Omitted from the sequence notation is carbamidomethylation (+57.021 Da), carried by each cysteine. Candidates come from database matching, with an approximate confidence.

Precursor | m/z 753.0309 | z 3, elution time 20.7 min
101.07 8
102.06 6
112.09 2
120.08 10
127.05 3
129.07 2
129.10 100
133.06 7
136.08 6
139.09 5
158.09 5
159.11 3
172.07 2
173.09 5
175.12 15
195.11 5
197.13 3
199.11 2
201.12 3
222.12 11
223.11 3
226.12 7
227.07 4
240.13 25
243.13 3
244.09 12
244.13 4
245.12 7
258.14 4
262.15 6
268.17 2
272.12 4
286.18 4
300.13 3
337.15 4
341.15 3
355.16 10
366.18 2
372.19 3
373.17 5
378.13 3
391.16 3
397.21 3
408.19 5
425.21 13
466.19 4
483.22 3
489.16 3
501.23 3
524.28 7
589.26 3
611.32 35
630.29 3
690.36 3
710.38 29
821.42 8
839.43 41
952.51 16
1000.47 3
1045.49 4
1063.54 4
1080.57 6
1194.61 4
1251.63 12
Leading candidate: EKDQFDDKGNQIEVSVYSR 0.99
Modifications: none
Precursor mass error: +2.2 ppm
Intensity explained: 64%
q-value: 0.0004
Neutral mass: 2256.071 Da
Peak labels:
101.07 8 imm Q
102.06 6 a1
112.09 2 imm R-NH3
120.08 10 imm F
127.05 3 ?
129.07 2 ?
129.10 100 ?
133.06 7 ?
136.08 6 imm Y
139.09 5 ?
158.09 5 y1-NH3
159.11 3 ?
172.07 2 int GN
173.09 5 ?
175.12 15 y1
195.11 5 ?
197.13 3 ?
199.11 2 ?
201.12 3 ?
222.12 11 ?
223.11 3 ?
226.12 7 ?
227.07 4 ?
240.13 25 b2-H2O
243.13 3 int IE
244.09 12 int DQ
244.13 4 int KD
245.12 7 y2-NH3
258.14 4 b2
262.15 6 y2
268.17 2 int VSV-H2O
272.12 4 ?
286.18 4 int VSV
300.13 3 int GNQ
337.15 4 ?
341.15 3 ?
355.16 10 b3-H2O
366.18 2 ?
372.19 3 int KDQ
373.17 5 b3
378.13 3 int FDD
391.16 3 int DQF
397.21 3 ?
408.19 5 y3-NH3
425.21 13 y3
466.19 4 ?
483.22 3 b4-H2O
489.16 3 ?
501.23 3 b4
524.28 7 y4
589.26 3 b10²⁺
611.32 35 y5
630.29 3 b5-H2O
690.36 3 y12²⁺
710.38 29 y6
821.42 8 y7-H2O
839.43 41 y7
952.51 16 y8
1000.47 3 y17²⁺
1045.49 4 ?
1063.54 4 y9-NH3
1080.57 6 y9
1194.61 4 y10
1251.63 12 y11

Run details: Digestion enzyme: trypsin. MS instrument: Q Exactive.